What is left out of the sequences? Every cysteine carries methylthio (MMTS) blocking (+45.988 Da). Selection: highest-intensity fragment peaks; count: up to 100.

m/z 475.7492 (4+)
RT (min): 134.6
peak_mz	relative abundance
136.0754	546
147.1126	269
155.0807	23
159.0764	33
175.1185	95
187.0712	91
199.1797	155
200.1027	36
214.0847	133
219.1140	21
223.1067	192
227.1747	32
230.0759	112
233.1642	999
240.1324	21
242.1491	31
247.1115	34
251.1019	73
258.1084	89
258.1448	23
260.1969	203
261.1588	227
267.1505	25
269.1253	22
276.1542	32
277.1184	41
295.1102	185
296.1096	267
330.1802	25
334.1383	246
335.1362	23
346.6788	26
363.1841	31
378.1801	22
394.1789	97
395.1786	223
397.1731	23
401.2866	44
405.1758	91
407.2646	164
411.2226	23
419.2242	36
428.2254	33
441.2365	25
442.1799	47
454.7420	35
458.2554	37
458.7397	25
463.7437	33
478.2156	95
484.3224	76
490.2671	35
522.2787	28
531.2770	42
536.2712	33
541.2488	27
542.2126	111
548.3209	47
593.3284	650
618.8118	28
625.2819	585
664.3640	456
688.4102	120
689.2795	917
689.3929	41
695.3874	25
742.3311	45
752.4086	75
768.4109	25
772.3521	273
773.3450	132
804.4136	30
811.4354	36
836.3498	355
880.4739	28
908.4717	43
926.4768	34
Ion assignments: 147.1126 y1, 260.1969 y2, 407.2646 y3, 593.3284 y5, 664.3640 y6, 811.4354 y7, 768.4109 b6, 926.4768 b8, 463.7437 b8++, 618.8118 b10++, 411.2226 b7-H2O++, 908.4717 b8-H2O, 454.7420 b8-H2O++, 536.2712 b9-H2O++, 258.1084 internal-AGE, 334.1383 internal-GEF, 405.1758 internal-FAGE, 136.0754 imm. Y
Matches:
1) HKNFLQASYFAGEFLK (very strong, 99%)
Elemental formula: C91H130N22O23 | Theoretical neutral mass: 1898.9679 Da | Mass error: -0.1 ppm | Matched intensity: 31% | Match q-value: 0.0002 | Protein: Coatomer subunit alpha (COP1, P53622) | Protein positions: 1096-1111 | Species: Saccharomyces cerevisiae

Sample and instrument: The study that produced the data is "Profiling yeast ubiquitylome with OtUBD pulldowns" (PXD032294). Species: Saccharomyces cerevisiae. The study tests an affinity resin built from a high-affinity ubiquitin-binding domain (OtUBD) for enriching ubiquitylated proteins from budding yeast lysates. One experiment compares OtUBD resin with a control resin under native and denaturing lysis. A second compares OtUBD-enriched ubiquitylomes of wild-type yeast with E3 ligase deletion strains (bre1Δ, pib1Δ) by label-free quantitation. Experimental condition: material: whole cell lysate, affinity pulldown eluate; medium: YPD; time: mid-exponential phase. Proteolytic enzyme: trypsin. What were the spectra measured on? Q Exactive.